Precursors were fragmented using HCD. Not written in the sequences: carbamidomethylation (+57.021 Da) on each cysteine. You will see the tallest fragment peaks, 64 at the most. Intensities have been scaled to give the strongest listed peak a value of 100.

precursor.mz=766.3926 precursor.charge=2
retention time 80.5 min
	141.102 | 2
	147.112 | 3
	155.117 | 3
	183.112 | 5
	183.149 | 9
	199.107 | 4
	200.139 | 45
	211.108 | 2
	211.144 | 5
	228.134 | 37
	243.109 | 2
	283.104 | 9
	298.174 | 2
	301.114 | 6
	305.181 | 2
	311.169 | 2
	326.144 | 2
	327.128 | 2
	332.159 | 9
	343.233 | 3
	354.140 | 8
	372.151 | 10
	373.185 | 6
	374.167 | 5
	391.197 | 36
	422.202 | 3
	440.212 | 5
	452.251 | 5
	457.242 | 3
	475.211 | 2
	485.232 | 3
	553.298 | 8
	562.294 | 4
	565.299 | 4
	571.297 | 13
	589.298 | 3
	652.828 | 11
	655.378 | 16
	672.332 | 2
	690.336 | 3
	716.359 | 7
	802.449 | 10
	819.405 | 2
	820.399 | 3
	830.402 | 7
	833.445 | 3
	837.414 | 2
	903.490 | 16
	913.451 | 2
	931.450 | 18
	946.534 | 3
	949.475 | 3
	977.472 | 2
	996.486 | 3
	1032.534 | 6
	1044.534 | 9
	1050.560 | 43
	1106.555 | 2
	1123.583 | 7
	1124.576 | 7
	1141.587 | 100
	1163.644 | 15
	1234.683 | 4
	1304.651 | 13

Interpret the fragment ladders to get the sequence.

From precursor m/z 766.3926 and charge 2+, the neutral mass comes to 1530.771 Da.

For the y series, read from the C-terminus and start from water plus a proton (19.018):
y1 147.112: +128.094 = K
y3 305.181: +158.069 = a gap (could be A + S, or G + T, in either order)
y4 452.251: +147.070 = F
y5 553.298: +101.047 = T
y6 716.359: +163.061 = Y
y7 830.402: +114.043 = N
y8 931.450: +101.048 = T
y9 1044.534: +113.084 = L/I
y10 1141.587: +97.053 = P
y11 1304.651: +163.064 = Y
Interval from the last y ion to the full peptide (MH+): 227.13 = a gap (could be A + R, or L/I + N, or Q + V, in either order)

b series, N-terminal end first, starting from the mass of a proton (1.007):
b2 228.134: +227.127 = a gap (could be A + R, or L/I + N, or Q + V, in either order)
b3 391.197: +163.063 = Y

Partial sequence: [227.127]YPLTNYTF[158.069]K. L = Leu or Ile.

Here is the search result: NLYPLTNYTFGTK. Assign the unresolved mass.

227.127: NL, 227.127 by calculation
158.069: GT, 158.069 by calculation
Peptide mass: 1530.772 Da (calculated).

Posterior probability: 99%
Annotated peaks: 147.112 y1, 305.181 y3, 452.251 y4, 553.298 y5, 716.359 y6, 830.402 y7, 931.450 y8, 1044.534 y9, 1141.587 y10, 571.297 y10++, 1304.651 y11, 652.828 y11++, 228.134 b2, 391.197 b3, 1123.583 y10-H2O, 562.294 y10-H2O++, 211.108 b2-NH3, 373.185 b3-H2O, 374.167 b3-NH3, 200.139 a2, 183.149 int. PL-CO, 211.144 int. PL, 589.298 int. PLTNY